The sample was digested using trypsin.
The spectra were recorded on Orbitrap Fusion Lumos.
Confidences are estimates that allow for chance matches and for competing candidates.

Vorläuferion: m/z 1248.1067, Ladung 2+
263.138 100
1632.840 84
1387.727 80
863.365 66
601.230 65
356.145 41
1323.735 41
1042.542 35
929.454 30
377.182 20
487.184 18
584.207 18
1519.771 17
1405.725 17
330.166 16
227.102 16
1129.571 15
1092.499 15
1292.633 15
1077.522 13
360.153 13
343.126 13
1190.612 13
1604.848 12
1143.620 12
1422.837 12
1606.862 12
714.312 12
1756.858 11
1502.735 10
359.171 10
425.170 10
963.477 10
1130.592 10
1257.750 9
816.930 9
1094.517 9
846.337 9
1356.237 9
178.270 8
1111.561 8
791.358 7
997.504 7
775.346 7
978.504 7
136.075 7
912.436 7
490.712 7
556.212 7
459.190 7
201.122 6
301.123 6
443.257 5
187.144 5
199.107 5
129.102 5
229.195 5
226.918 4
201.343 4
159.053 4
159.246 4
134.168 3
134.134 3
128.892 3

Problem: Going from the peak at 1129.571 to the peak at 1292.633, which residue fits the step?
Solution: The match is tyrosine (Y): gap 163.062, residue mass 163.063.

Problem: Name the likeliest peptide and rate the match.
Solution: TLDIGGDKELSYLNLPEEMNPF [99%]

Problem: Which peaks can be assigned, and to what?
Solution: Y immonium = 136.075, a2 = 187.144, internal PE-28 = 199.107, internal LS = 201.122, internal PE = 227.102, y2 = 263.138, b3 = 330.166, internal PEE = 356.145, y3-18 = 359.171, y3-17 = 360.153, y3 = 377.182, b4 = 443.257, internal PEEM = 487.184, internal PEEMN = 601.230, b15(2+) = 816.930, y7-17 = 846.337, y7 = 863.365, y15(2+) = 912.436, b9 = 929.454, b10 = 1042.542, b11-18 = 1111.561, b11 = 1129.571, b12 = 1292.633, b13-18 = 1387.727, b13 = 1405.725, b14-17 = 1502.735, b14 = 1519.771, a15 = 1604.848, b15 = 1632.840

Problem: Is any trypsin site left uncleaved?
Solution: Missed sites: 1, after K8.

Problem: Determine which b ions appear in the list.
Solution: b3, b4, b9, b10, b11, b12, b13, b14 and b15.